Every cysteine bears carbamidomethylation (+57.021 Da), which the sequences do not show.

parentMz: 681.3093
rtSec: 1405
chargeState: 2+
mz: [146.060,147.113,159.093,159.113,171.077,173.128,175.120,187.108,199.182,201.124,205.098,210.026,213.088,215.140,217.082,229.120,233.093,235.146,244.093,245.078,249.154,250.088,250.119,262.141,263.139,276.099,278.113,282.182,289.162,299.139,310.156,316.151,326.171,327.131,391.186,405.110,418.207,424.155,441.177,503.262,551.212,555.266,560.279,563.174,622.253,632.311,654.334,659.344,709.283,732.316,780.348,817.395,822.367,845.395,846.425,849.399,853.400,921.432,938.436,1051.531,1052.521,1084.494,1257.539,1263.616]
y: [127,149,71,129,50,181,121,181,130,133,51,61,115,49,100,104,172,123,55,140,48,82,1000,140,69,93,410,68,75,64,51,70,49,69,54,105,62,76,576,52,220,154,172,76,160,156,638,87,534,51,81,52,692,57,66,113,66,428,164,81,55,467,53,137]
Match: NYYVISACEDK
Estimated confidence: very high
Close rivals: none
PTMs: only the fixed ones
Chemical formula: C59H88N14O21S
Precursor error: +5.2 ppm
Explained intensity: 56%
Bond coverage: 9 of 10
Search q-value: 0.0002
Fragment ions:
147.113 → y1+
173.128 → IS-CO internal
201.124 → IS internal
217.082 → ED-CO internal
235.146 → YV-CO internal
245.078 → ED internal
250.119 → a2+
262.141 → y2+
263.139 → YV internal
278.113 → b2+
391.186 → y3+
405.110 → CED internal
424.155 → b3-NH3+
441.177 → b3+
551.212 → y4+
622.253 → y5+
709.283 → y6+
822.367 → y7+
921.432 → y8+
1084.494 → y9+

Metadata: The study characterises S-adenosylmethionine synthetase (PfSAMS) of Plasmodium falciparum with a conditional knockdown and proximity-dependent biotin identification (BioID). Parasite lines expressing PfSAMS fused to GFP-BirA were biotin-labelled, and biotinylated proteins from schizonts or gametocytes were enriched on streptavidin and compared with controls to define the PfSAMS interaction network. The sample: organism: Plasmodium falciparum; strain: NF54; extract: streptavidin pull-down of biotinylated proteins; method: nanoLC-MS/MS Orbitrap Exploris 480 DDA positive mode. Proteins were cut into peptides with trypsin. The method of fragmentation was HCD.